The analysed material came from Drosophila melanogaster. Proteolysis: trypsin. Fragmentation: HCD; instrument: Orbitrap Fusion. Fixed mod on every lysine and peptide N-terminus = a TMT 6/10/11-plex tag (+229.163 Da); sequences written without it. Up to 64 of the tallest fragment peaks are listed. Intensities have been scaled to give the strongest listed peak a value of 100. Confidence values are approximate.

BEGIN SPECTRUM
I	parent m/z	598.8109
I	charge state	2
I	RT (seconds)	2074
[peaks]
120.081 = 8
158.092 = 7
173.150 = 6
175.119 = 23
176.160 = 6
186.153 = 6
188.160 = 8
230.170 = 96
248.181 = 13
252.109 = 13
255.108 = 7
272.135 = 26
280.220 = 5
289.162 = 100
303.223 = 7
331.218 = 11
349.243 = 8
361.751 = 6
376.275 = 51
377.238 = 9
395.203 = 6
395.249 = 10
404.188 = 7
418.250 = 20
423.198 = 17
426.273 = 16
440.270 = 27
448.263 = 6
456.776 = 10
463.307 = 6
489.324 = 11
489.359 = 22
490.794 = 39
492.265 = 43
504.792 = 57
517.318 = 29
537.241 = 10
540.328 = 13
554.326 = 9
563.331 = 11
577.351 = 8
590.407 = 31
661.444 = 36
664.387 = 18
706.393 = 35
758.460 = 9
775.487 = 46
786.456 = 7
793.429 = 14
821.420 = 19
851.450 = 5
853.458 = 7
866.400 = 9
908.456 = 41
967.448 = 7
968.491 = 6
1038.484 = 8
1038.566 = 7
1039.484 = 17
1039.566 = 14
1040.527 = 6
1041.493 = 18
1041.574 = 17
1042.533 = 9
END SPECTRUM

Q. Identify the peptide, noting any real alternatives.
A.
  TSVFEDNR | firm, 99%

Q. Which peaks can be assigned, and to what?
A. 120.081 imm(F) | 158.092 y1-17 | 175.119 y1 | 230.170 intact tag | 272.135 y2-17 | 289.162 y2 | 303.223 a1 | 331.218 b1 | 404.188 y3 | 418.250 b2 | 489.324 a3 | 517.318 b3 | 664.387 b4 | 793.429 b5 | 866.400 y7 | 908.456 b6

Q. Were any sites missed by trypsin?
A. No missed sites.

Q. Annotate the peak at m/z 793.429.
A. m/z 793.429, ion b5, the first 5 residues (TSVFE), charge 1+.

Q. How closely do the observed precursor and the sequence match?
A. Since the calculated m/z is 598.8091, the error works out to +3.0 ppm.